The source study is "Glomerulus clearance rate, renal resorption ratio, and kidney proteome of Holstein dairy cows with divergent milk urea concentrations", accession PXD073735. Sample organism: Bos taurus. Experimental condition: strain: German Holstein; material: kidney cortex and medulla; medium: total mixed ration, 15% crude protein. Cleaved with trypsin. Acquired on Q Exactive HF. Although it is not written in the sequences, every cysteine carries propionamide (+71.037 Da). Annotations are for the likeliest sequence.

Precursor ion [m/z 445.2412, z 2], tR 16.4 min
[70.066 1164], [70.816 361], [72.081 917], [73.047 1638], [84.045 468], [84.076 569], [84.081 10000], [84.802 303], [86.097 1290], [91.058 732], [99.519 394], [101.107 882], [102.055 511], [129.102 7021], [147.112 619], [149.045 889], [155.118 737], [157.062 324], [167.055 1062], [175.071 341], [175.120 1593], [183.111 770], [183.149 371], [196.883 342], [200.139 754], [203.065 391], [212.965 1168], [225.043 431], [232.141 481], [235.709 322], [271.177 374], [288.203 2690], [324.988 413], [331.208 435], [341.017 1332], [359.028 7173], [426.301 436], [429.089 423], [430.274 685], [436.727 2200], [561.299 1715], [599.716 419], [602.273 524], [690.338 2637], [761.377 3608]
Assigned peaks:
imm(K-NH3) 84.081
y7 761.377
y2 288.203
y6 690.338
parent-NH3++ 436.727
y5 561.299
y1 175.120
imm(L/I) 86.097
a1 101.107
b2-NH3 183.111
b2 200.139
b6 602.273
imm(E) 102.055
imm(E-H2O) 84.045
y2-NH3 271.177
Suggested sequence: KAEGSEIR
Reliability: very strong, 99%
Intensity explained: 48%
Cleavage: one end was not made by the enzyme